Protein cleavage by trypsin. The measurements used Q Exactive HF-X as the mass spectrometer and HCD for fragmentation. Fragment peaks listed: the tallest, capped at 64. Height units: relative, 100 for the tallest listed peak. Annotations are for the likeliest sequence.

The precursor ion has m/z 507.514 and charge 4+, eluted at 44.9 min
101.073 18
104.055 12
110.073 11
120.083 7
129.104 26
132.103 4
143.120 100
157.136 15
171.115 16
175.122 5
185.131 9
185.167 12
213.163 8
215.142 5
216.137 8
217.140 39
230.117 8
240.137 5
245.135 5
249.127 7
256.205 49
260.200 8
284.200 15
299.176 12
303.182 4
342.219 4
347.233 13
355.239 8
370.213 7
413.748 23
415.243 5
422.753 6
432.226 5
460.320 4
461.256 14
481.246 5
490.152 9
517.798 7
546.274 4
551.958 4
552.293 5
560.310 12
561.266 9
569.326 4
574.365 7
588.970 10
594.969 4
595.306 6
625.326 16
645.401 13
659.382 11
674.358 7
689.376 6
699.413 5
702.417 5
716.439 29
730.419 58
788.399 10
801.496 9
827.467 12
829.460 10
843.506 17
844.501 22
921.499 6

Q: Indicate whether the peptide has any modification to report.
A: Modifications to report: none.

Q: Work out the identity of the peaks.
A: 217.140 = a2, 625.326 = y11++, 104.055 = imm. M, 110.073 = imm. H, 788.399 = y7, 561.266 = y5, 120.083 = imm. F, 674.358 = y6, 689.376 = y12++, 595.306 = y15+++ 13C, 432.226 = y4, 175.122 = y1, 245.135 = b2, 552.293 = y14+++ 13C, 594.969 = y15+++, 303.182 = y3, 551.958 = y14+++

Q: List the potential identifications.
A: MIEFEKPNIHNIEEGAR, 99%
Further peaks fit a co-eluting peptide: GLQAANISKL [z=2] - 132.103 = y1, 171.115 = b2, 260.200 = y2, 299.176 = b3, 347.233 = y3, 370.213 = b4, 460.320 = y4, 574.365 = y5, 645.401 = y6, 716.439 = y7, 844.501 = y8